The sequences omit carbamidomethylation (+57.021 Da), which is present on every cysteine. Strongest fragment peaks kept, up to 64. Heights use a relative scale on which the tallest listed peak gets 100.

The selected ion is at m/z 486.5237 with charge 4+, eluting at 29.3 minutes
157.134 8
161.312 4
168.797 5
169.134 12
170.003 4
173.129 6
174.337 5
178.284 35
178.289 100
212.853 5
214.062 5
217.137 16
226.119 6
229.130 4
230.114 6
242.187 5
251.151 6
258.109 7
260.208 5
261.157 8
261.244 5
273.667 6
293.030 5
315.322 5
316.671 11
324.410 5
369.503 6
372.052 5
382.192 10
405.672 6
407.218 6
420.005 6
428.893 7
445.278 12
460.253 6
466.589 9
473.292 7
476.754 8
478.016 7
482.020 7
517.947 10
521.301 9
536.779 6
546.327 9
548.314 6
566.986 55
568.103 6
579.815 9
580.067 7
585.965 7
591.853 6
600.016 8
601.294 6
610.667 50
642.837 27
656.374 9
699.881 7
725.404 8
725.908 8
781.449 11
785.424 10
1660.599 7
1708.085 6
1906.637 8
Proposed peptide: LMHIHENRPGVLTALNK, high
Calculated mass: 1942.0571 Da; Bonds covered: 10 of 16; Protein match: D-3-phosphoglycerate dehydrogenase (serA, P0A9T2); Protein positions: 340-356; Species: Escherichia coli; Measured neutral mass: 1942.066 Da; Residues the ladder does not order: I4-H5, N7-V11, N16-K17
Peaks accounted for: y15(3+) at 566.986, y16(3+) at 610.667, b11(2+) at 642.837, a2 at 217.137, y4 at 445.278, y14(2+) at 781.449, b5(2+) at 316.671, b3 at 382.192, b14(2+) at 785.424, b12(3+) at 466.589, y12(2+) at 656.374, y5 at 546.327, y14(3+) at 521.301, y2 at 261.157, precursor-H2O(4+) at 482.020, b11(3+) at 428.893, y5(2+) at 273.667, y11(2+) at 591.853

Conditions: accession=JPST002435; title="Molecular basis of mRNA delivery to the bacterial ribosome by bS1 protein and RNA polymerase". Source organism: Escherichia coli. The study examines how the 30S ribosomal subunit is recruited to mRNAs by ribosomal protein bS1 and RNA polymerase, combining cryo-EM, single-molecule fluorescence and whole-cell cross-linking mass spectrometry. These runs are peptide size-exclusion fractions of one cross-linked E. coli sample enriched by RNA polymerase (RpoB) pull-down, each injected once or twice. The sample: fraction: peptide SEC fraction 8. Cleavage enzyme: trypsin. Peptides were fragmented with HCD and the spectra were recorded on Orbitrap Fusion Lumos.